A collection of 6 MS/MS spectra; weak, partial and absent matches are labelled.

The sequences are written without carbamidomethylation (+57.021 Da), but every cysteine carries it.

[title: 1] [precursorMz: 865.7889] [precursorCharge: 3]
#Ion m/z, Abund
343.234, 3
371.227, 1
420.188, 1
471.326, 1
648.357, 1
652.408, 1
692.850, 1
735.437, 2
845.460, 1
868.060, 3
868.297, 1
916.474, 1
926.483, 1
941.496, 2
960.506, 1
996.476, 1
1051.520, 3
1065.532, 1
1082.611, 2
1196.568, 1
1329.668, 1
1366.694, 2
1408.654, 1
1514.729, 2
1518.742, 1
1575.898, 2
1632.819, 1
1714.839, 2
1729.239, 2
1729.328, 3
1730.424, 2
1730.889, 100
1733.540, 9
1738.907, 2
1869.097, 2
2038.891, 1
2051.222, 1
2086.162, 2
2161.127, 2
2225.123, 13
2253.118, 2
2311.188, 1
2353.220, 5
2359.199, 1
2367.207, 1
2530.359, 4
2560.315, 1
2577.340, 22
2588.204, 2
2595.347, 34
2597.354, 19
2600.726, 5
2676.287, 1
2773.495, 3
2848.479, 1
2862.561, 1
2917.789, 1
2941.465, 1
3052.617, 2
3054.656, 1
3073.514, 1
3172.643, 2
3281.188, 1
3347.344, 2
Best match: EIKPEM[+15.9949]IGHYLGEFSITYKPVK [0.85]
Matched intensity: 25% | Bonds covered: 9 of 21 | Species: Mus musculus
Annotated peaks: {"343.234": "y3", "471.326": "y4", "735.437": "y6", "1082.611": "y9", "1738.907": "y15", "2225.123": "y19", "2353.220": "y20", "371.227": "b3", "1051.520": "b9", "692.850": "b12++", "2253.118": "b19", "2161.127": "y19-CH4SO", "1196.568": "b10-H2O", "2595.347": "precursor"}

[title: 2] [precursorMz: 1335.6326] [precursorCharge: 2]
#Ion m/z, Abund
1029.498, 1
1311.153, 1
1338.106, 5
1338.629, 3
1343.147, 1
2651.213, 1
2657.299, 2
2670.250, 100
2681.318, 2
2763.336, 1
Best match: TGPGILSM[+15.9949]ANAGPNTNGSQFFICTAK [0.35]; else TGP[+15.9949]GILSMANAGPNTNGSQFFICTAK [0.25]
The peaks do not settle the modification site.
Annotated peaks for the leading candidate: {"1029.498": "b11", "2670.250": "precursor"}

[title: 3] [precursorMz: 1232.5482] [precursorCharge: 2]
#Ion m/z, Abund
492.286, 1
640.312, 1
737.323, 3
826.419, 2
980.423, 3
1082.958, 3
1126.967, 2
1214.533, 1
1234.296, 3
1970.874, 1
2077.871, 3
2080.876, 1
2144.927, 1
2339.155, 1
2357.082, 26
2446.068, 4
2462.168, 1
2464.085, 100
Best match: LVSSP[+15.9949]CCIVTSTYGWTANM[+15.9949]ER [0.35]
Annotated peaks: {"737.323": "y6", "980.423": "y8", "2077.871": "y17", "1082.958": "y18++", "2464.085": "precursor"}

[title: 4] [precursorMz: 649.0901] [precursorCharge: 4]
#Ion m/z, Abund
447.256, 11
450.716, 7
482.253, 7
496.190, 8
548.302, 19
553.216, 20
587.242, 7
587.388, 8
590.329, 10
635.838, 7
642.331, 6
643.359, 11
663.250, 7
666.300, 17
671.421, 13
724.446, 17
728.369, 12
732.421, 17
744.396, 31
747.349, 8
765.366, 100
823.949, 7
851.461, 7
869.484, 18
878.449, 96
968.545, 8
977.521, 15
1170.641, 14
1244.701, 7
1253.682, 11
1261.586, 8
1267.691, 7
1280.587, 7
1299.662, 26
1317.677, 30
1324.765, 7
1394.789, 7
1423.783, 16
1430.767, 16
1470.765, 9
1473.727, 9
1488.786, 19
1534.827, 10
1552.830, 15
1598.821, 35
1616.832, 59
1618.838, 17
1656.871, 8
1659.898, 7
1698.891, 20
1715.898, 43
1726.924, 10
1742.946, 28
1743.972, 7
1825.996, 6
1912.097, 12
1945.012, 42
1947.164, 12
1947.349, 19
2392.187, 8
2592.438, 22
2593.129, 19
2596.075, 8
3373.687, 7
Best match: VIHD[-18.0106]NFGIVEGLM[+15.9949]TTVHAITATQK [0.80]
Annotated peaks: {"447.256": "y4", "548.302": "y5", "732.421": "y7", "869.484": "y8", "968.545": "y9", "1170.641": "y11", "1317.677": "y12", "1430.767": "y13", "744.396": "y14++", "1616.832": "y15", "1715.898": "y16", "765.366": "b7", "878.449": "b8", "977.521": "b9", "851.461": "y8-H2O", "1253.682": "y12-CH4SO", "1299.662": "y12-H2O", "1423.783": "y14-CH4SO", "1470.765": "y14-NH3", "1552.830": "y15-CH4SO", "1598.821": "y15-H2O", "1698.891": "y16-NH3", "747.349": "b7-H2O", "496.190": "int HD[-18.0106]NF"}

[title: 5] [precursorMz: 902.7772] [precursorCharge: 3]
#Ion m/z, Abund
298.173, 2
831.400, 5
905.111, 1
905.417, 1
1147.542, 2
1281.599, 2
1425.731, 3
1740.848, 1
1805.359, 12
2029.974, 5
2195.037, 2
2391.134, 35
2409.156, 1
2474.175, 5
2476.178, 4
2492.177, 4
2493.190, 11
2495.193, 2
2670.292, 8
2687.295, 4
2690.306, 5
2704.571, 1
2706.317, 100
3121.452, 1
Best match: LTTPTYGDLNHLVSAT[-18.0106]M[+15.9949]SGVTTCLR [0.10]; else LTTPTYGDLNHLVSATM[+15.9949]SGVT[-18.0106]TCLR [0.10]; else LTTPTYGDLNHLVSATM[+15.9949]SGVTT[-18.0106]CLR [0.10]; else LTTPTYGDLNHLVSATM[+15.9949]S[-18.0106]GVTTCLR [0.05]
The peaks do not settle the modification site.
Annotated peaks for the leading candidate: {"2029.974": "y19", "1147.542": "y21++", "2391.134": "y22", "2492.177": "y23", "831.400": "y23+++", "1425.731": "b13", "2474.175": "y23-H2O", "298.173": "b3-H2O", "2706.317": "precursor"}

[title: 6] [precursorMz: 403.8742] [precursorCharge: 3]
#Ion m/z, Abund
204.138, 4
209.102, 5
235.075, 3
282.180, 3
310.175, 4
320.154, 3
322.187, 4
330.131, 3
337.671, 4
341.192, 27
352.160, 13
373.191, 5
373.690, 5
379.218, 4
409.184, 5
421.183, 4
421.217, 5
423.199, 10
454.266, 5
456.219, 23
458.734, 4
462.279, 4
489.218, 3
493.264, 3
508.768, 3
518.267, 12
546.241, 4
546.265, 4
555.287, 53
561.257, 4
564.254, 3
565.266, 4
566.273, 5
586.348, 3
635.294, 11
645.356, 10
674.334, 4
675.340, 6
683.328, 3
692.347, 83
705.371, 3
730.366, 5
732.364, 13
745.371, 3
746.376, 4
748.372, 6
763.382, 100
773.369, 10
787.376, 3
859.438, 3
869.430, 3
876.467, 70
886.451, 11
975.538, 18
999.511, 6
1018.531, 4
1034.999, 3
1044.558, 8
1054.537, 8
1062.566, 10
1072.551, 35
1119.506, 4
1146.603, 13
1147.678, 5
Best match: M[+15.9949]SVIAHVDHGK [0.99]
Matched intensity: 68% | Bonds covered: 9 of 10 | Species: Mus musculus
Annotated peaks: {"204.138": "y2", "341.192": "y3", "456.219": "y4", "555.287": "y5", "692.347": "y6", "763.382": "y7", "876.467": "y8", "975.538": "y9", "1062.566": "y10", "235.075": "b2", "518.267": "b5", "869.430": "b8", "674.334": "y6-H2O", "337.671": "y6-H2O++", "745.371": "y7-H2O", "373.191": "y7-H2O++", "859.438": "y8-NH3", "1044.558": "y10-H2O", "454.266": "b5-CH4SO", "209.102": "int AH", "322.187": "int IAH", "352.160": "int HVD", "409.184": "int VDHG", "423.199": "int AHVD", "489.218": "int HVDH"}

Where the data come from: The sample was prepared from Mus musculus. Proteolysis: trypsin. Mass spectrometer used: timsTOF Pro. Where isotope peaks gave a fragment's charge, it was converted to its singly charged m/z.